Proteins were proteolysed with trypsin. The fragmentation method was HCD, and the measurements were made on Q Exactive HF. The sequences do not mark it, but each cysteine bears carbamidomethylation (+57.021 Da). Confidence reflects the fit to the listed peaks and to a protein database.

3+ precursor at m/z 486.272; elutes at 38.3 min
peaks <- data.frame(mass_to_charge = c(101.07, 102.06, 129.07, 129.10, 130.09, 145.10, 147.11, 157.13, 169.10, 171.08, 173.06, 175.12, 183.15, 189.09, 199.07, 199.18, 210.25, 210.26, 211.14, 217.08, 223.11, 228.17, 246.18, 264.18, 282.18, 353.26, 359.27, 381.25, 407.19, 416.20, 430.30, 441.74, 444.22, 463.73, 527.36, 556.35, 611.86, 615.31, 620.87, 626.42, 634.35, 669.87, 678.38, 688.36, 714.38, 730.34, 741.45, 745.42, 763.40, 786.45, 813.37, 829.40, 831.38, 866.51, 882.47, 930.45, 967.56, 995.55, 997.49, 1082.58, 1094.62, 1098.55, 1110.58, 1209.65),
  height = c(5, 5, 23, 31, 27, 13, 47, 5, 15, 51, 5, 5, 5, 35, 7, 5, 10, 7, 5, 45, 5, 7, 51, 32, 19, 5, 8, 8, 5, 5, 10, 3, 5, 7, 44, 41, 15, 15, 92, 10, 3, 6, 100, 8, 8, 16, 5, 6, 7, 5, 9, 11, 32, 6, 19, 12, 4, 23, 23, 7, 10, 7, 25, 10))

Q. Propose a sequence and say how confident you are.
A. TDETRLDVPAIVK
ID confidence: confident, 99%

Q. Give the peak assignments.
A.
147.11 → y1
246.18 → y2
359.27 → y3
430.30 → y4
527.36 → y5
264.18 → y5^2+
626.42 → y6
741.45 → y7
556.35 → y10^2+
620.87 → y11^2+
678.38 → y12^2+
217.08 → b2
831.38 → b7
416.20 → b7^2+
930.45 → b8
1098.55 → b10
129.10 → y1-H2O
130.09 → y1-NH3
228.17 → y2-H2O
611.86 → y11-H2O^2+
669.87 → y12-NH3^2+
199.07 → b2-H2O
813.37 → b7-H2O
407.19 → b7-H2O^2+
189.09 → a2
169.10 → internal PA
282.18 → internal PAI
381.25 → internal VPAI
102.06 → Imm-E

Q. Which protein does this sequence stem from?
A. Small ribosomal subunit protein bS16 (rpsP, P74410), residues 43 to 55.

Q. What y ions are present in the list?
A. y1, y2, y3, y4, y5, y6, y7, y10, y11 and y12.

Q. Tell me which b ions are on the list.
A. b2, b7, b8 and b10.